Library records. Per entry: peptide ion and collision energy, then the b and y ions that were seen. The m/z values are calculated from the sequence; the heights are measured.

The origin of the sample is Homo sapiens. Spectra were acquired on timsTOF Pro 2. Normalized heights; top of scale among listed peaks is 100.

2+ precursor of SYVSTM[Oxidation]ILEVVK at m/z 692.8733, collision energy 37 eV
345.25 [59.1] "y3";
474.29 [100.0] "y4";
587.38 [48.0] "y5";
700.46 [54.5] "y6";
847.50 [68.8] "y7";
948.54 [39.6] "y8";
1035.58 [52.6] "y9"

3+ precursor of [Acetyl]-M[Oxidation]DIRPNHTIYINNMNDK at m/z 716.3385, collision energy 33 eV
376.18 [73.3] "y3";
461.71 [84.6] "b7²⁺";
506.23 [76.5] "y8²⁺";
507.22 [53.4] "y4";
512.24 [79.2] "b8²⁺";
568.78 [80.6] "b9²⁺";
574.27 [63.8] "b4";
621.27 [47.1] "y5";
650.31 [28.5] "b10²⁺";
681.83 [81.9] "y11²⁺";
706.85 [81.9] "b11²⁺";
735.31 [100.0] "y6";
763.87 [69.2] "b12²⁺";
785.36 [86.0] "b6";
787.38 [38.9] "y13²⁺";
820.90 [44.8] "b13²⁺";
848.39 [54.7] "y7";
865.43 [41.6] "y14²⁺";
886.42 [23.1] "b14²⁺";
922.42 [49.8] "b7";
1011.46 [32.6] "y8";
1023.47 [44.3] "b8";
1124.54 [36.6] "y9";
1136.55 [33.0] "b9"

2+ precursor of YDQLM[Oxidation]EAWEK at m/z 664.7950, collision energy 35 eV
407.16 [7.8] "b3";
533.27 [65.1] "y4";
662.31 [70.6] "y5";
667.28 [81.4] "b5";
809.35 [100.0] "y6";
922.43 [72.1] "y7";
1050.49 [51.2] "y8"

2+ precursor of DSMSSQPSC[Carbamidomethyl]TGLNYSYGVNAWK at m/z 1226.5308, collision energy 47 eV
518.27 [60.3] "y4";
636.23 [73.7] "b6";
674.36 [100.0] "y6";
837.43 [33.9] "y7";
924.46 [70.2] "y8";
980.34 [56.7] "b9";
1081.39 [74.3] "b10";
1087.52 [63.1] "y9";
1201.56 [53.8] "y10";
1371.67 [12.9] "y12";
1472.72 [36.8] "y13"

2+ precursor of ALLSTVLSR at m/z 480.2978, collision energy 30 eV
298.21 [22.1] "b3";
375.24 [29.8] "y3";
385.24 [22.7] "b4";
474.30 [34.3] "y4";
486.29 [26.0] "b5";
575.35 [26.6] "y5";
662.38 [100.0] "y6";
775.47 [48.3] "y7";
888.55 [27.9] "y8"

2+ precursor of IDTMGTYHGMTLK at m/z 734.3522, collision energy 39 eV
229.12 [34.9] "b2";
260.20 [28.1] "y2";
361.24 [90.4] "y3";
492.29 [78.8] "y4";
549.31 [70.6] "y5";
686.37 [60.9] "y6";
782.34 [71.2] "b7";
849.43 [97.3] "y7";
919.40 [58.2] "b8";
950.48 [100.0] "y8";
1007.50 [39.0] "y9";
1138.54 [57.5] "y10";
1239.59 [56.2] "y11";
1354.61 [80.1] "y12"